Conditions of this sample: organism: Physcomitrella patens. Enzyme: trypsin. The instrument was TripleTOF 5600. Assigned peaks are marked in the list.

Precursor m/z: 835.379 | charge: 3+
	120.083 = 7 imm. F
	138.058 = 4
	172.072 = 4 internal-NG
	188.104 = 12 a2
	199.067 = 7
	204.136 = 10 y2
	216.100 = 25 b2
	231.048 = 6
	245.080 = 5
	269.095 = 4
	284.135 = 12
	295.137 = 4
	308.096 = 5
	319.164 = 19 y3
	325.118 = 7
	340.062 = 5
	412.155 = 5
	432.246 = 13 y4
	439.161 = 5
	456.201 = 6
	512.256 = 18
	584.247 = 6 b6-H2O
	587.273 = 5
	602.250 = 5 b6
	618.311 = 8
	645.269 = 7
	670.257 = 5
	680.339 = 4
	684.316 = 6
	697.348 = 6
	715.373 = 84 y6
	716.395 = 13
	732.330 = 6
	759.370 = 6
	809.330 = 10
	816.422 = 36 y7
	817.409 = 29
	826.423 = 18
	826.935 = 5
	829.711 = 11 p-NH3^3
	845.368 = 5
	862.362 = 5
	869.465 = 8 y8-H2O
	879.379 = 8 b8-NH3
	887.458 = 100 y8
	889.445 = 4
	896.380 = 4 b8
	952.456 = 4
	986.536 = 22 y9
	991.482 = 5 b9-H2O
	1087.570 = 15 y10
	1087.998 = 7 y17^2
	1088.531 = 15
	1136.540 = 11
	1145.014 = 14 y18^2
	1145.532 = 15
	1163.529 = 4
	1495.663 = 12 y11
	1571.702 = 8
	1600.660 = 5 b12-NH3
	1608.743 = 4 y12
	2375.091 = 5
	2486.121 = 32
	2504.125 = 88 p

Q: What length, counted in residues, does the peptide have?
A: 20 residues.

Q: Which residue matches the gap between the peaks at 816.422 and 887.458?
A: The observed gap, 71.036, agrees with the residue mass of alanine (A), 71.037.

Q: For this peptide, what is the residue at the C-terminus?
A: The residue is lysine (K).

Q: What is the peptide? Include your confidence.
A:
* NTNGSQFFLC(+305.07)TVATPWLDGK	0.90

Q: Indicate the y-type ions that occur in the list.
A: y2, y3, y4, y6, y7, y8, y9, y10, y11, y12, y17 and y18.